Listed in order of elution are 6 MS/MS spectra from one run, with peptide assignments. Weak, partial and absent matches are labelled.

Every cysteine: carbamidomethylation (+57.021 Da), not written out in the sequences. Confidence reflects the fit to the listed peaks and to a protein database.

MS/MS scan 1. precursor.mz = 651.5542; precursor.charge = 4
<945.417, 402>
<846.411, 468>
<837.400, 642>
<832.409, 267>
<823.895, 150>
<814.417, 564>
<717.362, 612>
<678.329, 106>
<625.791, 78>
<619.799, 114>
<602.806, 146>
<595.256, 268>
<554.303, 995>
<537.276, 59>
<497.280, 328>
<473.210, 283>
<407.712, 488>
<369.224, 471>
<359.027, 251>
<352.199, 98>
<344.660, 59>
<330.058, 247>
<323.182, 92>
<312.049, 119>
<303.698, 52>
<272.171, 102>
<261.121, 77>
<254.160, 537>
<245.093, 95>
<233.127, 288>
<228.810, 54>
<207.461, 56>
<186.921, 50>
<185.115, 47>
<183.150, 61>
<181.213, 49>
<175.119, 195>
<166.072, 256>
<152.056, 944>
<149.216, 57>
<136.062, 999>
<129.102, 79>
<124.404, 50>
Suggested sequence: RPS[Phospho]GTGTGPEDGRPSLGSPYGQPPR [0.45]; or RPSGTGT[Phospho]GPEDGRPSLGSPYGQPPR [0.25]; or RPSGT[Phospho]GTGPEDGRPSLGSPYGQPPR [0.15]
Ions assigned for the first candidate:
m/z 554.303: y5
m/z 717.362: y6
m/z 814.417: y7
m/z 254.160: b2
m/z 407.712: y7^2+
m/z 369.224: y3
m/z 846.411: b18-H3PO4^2+
m/z 497.280: y4
m/z 233.127: int PY-CO
m/z 175.119: y1
m/z 272.171: y2
m/z 352.199: y3-NH3
m/z 323.182: b3-H3PO4
m/z 625.791: b13-H3PO4^2+
m/z 261.121: int PY
m/z 537.276: y5-NH3
m/z 185.115: y3^2+

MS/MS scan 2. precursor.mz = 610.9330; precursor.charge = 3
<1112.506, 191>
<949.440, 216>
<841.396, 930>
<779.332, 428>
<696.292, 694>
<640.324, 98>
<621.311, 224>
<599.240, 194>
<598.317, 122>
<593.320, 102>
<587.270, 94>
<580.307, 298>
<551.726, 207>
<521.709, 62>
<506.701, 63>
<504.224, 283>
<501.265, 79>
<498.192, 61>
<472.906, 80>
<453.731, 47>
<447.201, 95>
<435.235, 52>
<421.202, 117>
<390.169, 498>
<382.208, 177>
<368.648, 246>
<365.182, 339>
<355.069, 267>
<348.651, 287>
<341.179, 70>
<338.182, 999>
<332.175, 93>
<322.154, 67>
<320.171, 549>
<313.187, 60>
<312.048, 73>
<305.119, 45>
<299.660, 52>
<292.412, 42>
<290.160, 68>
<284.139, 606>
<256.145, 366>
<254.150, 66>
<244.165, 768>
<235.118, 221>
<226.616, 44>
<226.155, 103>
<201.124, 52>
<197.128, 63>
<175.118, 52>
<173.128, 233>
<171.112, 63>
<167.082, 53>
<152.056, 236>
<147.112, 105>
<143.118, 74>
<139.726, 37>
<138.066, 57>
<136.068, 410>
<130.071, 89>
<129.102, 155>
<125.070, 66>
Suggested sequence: SLHPWYGIT[Phospho]PTSS[Phospho]PK [0.95]
Calculated mass: 1829.7791 Da; From protein: MICAL-like protein 1 (MICALL1, Q8N3F8); Species: Homo sapiens
Ions assigned:
m/z 338.182: b3
m/z 841.396: b7
m/z 244.165: y2
m/z 696.292: y6
m/z 284.139: int PW
m/z 320.171: b3-H2O
m/z 390.169: y7-H3PO4^2+
m/z 779.332: y7-H3PO4
m/z 256.145: int PW-CO
m/z 348.651: y6^2+
m/z 504.224: int PWYG
m/z 173.128: a2
m/z 621.311: b5
m/z 235.118: int HP
m/z 949.440: y9-H3PO4
m/z 599.240: y5
m/z 1112.506: y10-H3PO4
m/z 129.102: y1-H2O
m/z 598.317: y6-H3PO4
m/z 421.202: b7^2+
m/z 147.112: y1
m/z 226.155: y2-H2O
m/z 593.320: a5
m/z 447.201: int PWY
m/z 501.265: y5-H3PO4
m/z 143.118: int GI-CO
m/z 171.112: int GI
m/z 498.192: y4
m/z 313.187: y3-H3PO4
m/z 201.124: b2
m/z 299.660: y6-H3PO4^2+
m/z 435.235: b4

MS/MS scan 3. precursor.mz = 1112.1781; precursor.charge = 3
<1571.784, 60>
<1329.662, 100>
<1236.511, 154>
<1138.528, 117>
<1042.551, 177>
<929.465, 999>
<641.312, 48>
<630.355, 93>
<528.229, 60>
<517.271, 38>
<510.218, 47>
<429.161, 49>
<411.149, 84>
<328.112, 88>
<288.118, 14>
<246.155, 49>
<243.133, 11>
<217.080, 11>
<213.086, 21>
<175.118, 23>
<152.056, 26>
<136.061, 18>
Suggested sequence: S[Phospho]PGKAEAESDALPDDTVIESEALPSDIAAEAR [0.65]; or SPGKAEAES[Phospho]DALPDDTVIESEALPSDIAAEAR [0.25]
From protein: ATP-dependent RNA helicase DDX24 (DDX24, Q9GZR7); Species: Homo sapiens
Ions assigned for the first candidate:
m/z 929.465: y9
m/z 1042.551: y10
m/z 1236.511: b12
m/z 1138.528: b12-H3PO4
m/z 1329.662: y13
m/z 630.355: y6
m/z 328.112: int PDD
m/z 528.229: int PDDTV
m/z 1571.784: y15
m/z 246.155: y2
m/z 429.161: int PDDT
m/z 641.312: int PDDTVI
m/z 517.271: y5
m/z 175.118: y1
m/z 213.086: int PD
m/z 288.118: int AES
m/z 217.080: int ES
m/z 243.133: int IE

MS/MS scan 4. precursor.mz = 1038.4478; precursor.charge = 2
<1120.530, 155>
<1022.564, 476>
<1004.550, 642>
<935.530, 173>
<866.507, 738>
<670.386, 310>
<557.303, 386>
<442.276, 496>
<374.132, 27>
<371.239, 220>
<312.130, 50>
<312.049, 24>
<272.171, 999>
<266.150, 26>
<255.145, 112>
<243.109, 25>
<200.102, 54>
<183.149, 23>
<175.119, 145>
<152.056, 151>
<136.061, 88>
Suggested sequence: AGMS[Phospho]SNQSISS[Phospho]PVLDAVPR [0.45]; or AGMSS[Phospho]NQSISS[Phospho]PVLDAVPR [0.35]; or AGMSSNQS[Phospho]ISS[Phospho]PVLDAVPR [0.15]
From protein: Serine/arginine repetitive matrix protein 2 (SRRM2, Q9UQ35); Species: Homo sapiens
Ions assigned for the first candidate:
m/z 272.171: y2
m/z 866.507: y8
m/z 442.276: y4
m/z 1022.564: y10-H3PO4
m/z 557.303: y5
m/z 670.386: y6
m/z 371.239: y3
m/z 935.530: y9-H3PO4
m/z 1120.530: y10
m/z 175.119: y1
m/z 255.145: y2-NH3
m/z 243.109: int NQ

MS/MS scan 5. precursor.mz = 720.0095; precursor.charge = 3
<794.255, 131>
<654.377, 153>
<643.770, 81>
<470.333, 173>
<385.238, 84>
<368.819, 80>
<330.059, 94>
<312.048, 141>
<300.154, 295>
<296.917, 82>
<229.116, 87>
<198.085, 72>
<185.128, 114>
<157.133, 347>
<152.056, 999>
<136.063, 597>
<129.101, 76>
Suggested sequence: AIDIYEQVGTNAMDS[Phospho]PLLK [0.60]
Ions assigned:
m/z 157.133: a2
m/z 300.154: b3
m/z 470.333: y4
m/z 654.377: y6-H3PO4
m/z 185.128: b2
m/z 129.101: y1-H2O

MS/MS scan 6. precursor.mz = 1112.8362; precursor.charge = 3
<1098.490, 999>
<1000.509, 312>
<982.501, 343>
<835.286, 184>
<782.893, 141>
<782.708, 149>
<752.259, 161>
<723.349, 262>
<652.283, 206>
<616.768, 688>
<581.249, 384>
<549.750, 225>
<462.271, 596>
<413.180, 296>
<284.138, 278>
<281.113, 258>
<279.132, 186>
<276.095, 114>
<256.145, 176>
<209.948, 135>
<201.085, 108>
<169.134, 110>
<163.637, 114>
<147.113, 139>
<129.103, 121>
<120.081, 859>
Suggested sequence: AASGEDSTEEALAAAAAPWEGGPVPGVDTS[Phospho]PFAK [0.50]; or AASGEDSTEEALAAAAAPWEGGPVPGVDT[Phospho]SPFAK [0.05]
Ions assigned for the first candidate:
m/z 1098.490: y10
m/z 120.081: imm. F
m/z 462.271: y4
m/z 1000.509: y10-H3PO4
m/z 413.180: int PWE
m/z 284.138: int PW
m/z 549.750: y10^2+
m/z 256.145: int PW-CO
m/z 147.113: y1
m/z 129.103: y1-H2O
m/z 201.085: int EA

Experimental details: Species sampled: Homo sapiens. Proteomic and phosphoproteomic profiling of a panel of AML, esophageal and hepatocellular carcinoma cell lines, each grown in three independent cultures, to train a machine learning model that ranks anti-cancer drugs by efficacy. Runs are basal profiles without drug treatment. Sample conditions: material: cancer cell line. Digestion: trypsin. Measurements were performed with Q Exactive Plus as the instrument.